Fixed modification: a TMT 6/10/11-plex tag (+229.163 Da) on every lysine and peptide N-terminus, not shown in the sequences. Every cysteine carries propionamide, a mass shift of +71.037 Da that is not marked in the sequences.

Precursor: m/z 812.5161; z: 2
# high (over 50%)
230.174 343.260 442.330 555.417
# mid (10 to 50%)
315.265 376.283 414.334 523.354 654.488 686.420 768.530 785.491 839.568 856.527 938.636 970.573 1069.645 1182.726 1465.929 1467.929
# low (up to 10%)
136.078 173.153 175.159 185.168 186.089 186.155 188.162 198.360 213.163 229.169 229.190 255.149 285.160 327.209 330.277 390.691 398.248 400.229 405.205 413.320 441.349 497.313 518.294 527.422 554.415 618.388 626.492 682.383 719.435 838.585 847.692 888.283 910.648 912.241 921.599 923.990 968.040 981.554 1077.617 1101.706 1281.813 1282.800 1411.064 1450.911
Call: LVLVNAVYFK
Posterior probability: 0.99
Theoretical neutral mass: 1623.0165 Da
Precursor mass error: +0.7 ppm
Matched intensity: 86%
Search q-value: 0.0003
Neutral mass: 1623.018 Da
Order not shown by the fragments: none
Assignments:
- 136.078: immonium Y
- 185.168: internal VL-CO
- 186.089: internal NA
- 213.163: internal VL
- 230.174: tag ion
- 285.160: internal VNA
- 315.265: a(1)
- 327.209: internal LVN
- 343.260: b(1)
- 376.283: y(1)
- 398.248: internal LVNA
- 414.334: a(2)
- 442.330: b(2)
- 523.354: y(2)
- 527.422: a(3)
- 555.417: b(3)
- 626.492: a(4)
- 654.488: b(4)
- 686.420: y(3)
- 768.530: b(5)
- 785.491: y(4)
- 839.568: b(6)
- 856.527: y(5)
- 910.648: a(7)
- 938.636: b(7)
- 970.573: y(6)
- 1069.645: y(7)
- 1101.706: b(8)
- 1182.726: y(8)
- 1281.813: y(9)

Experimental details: The origin of the sample is Mus musculus. Sample conditions: material: brain myelin; mixed conditions: wild type and FA2H knockout at 6, 13 and 17 months. Protein cleavage by trypsin. MS used: LTQ Orbitrap Velos. Fragments with a clear isotope pattern were recalculated as singly charged ions.